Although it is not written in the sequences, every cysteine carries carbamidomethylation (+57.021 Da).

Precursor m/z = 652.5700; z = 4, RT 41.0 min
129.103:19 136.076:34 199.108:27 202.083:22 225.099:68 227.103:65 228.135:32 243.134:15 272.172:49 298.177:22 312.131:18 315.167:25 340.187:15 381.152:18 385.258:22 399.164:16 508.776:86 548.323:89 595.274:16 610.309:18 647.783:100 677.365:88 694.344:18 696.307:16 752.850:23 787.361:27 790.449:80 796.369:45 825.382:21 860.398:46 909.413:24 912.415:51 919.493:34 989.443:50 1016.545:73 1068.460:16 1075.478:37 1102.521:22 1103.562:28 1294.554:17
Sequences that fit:
* SHSSPEGKEEPEPLSPELEYIPR - 99%
Monoisotopic mass: 2606.2500 Da
Intensity explained: 74%
Protein: Probable thioesterase PNKD (PNKD, Q8N490)
Protein's organism: Homo sapiens
Fragment matches:
136.08: Imm-Y
199.11: int(PE-CO)
225.10: b2
227.10: int(PE)
243.13: int(EL)
272.17: y2
298.18: int(PLS)
312.13: b3
315.17: int(EGK)
340.19: int(EPL)
381.15: b4-H2O
385.26: y3
399.16: b4
508.78: y8²⁺
548.32: y4
647.78: b12²⁺
677.37: y5
696.31: b13²⁺
752.85: b14²⁺
787.36: b15-H2O²⁺
790.45: y6
796.37: b15²⁺
909.41: b17²⁺
919.49: y7
1016.55: y8
1068.46: b10
1294.55: b12

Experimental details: Sample species: Homo sapiens. Fragmentation type: HCD.